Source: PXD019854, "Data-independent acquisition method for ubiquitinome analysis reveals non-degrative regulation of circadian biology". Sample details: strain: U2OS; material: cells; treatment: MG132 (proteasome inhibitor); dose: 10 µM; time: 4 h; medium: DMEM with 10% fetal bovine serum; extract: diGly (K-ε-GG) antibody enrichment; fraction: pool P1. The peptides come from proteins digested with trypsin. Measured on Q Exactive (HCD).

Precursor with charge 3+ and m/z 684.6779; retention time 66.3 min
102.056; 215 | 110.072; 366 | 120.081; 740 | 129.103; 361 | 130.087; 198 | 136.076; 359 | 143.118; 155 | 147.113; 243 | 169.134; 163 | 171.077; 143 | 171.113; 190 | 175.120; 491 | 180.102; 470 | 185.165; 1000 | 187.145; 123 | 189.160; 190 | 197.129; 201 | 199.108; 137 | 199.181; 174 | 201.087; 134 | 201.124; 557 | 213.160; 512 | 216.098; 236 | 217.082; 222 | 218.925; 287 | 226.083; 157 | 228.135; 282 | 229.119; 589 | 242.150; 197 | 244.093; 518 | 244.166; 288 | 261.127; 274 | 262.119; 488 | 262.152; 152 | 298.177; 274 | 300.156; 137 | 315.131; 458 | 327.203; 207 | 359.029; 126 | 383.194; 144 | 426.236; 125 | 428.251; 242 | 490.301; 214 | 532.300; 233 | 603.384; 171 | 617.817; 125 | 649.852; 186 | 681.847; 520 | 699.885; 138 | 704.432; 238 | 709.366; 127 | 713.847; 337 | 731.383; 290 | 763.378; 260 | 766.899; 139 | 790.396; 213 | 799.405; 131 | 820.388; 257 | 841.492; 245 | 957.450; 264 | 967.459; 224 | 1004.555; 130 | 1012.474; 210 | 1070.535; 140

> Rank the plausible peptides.
VLNEAVGAM(ox)M(ox)YHTITLTR
Assignment confidence: high, 99%

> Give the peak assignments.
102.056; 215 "immonium E" | 110.072; 366 "immonium H" | 120.081; 740 "n/a" | 129.103; 361 "n/a" | 130.087; 198 "n/a" | 136.076; 359 "immonium Y" | 143.118; 155 "n/a" | 147.113; 243 "n/a" | 169.134; 163 "n/a" | 171.077; 143 "n/a" | 171.113; 190 "n/a" | 175.120; 491 "y_1" | 180.102; 470 "n/a" | 185.165; 1000 "a_2" | 187.145; 123 "n/a" | 189.160; 190 "n/a" | 197.129; 201 "n/a" | 199.108; 137 "n/a" | 199.181; 174 "n/a" | 201.087; 134 "n/a" | 201.124; 557 "n/a" | 213.160; 512 "b_2" | 216.098; 236 "n/a" | 217.082; 222 "n/a" | 218.925; 287 "n/a" | 226.083; 157 "n/a" | 228.135; 282 "internal AVG" | 229.119; 589 "n/a" | 242.150; 197 "n/a" | 244.093; 518 "n/a" | 244.166; 288 "n/a" | 261.127; 274 "n/a" | 262.119; 488 "n/a" | 262.152; 152 "n/a" | 298.177; 274 "n/a" | 300.156; 137 "internal EAV" | 315.131; 458 "internal NEA" | 327.203; 207 "b_3" | 359.029; 126 "n/a" | 383.194; 144 "n/a" | 426.236; 125 "n/a" | 428.251; 242 "n/a" | 490.301; 214 "y_4" | 532.300; 233 "n/a" | 603.384; 171 "y_5" | 617.817; 125 "n/a" | 649.852; 186 "n/a" | 681.847; 520 "y_12-CH4SO^2+" | 699.885; 138 "n/a" | 704.432; 238 "y_6" | 709.366; 127 "n/a" | 713.847; 337 "y_12^2+" | 731.383; 290 "y_13-CH4SO^2+" | 763.378; 260 "y_13^2+" | 766.899; 139 "n/a" | 790.396; 213 "n/a" | 799.405; 131 "n/a" | 820.388; 257 "n/a" | 841.492; 245 "y_7" | 957.450; 264 "n/a" | 967.459; 224 "n/a" | 1004.555; 130 "y_8" | 1012.474; 210 "n/a" | 1070.535; 140 "n/a"

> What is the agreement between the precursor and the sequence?
The m/z calculates to 684.6799, so the error is -3.0 ppm.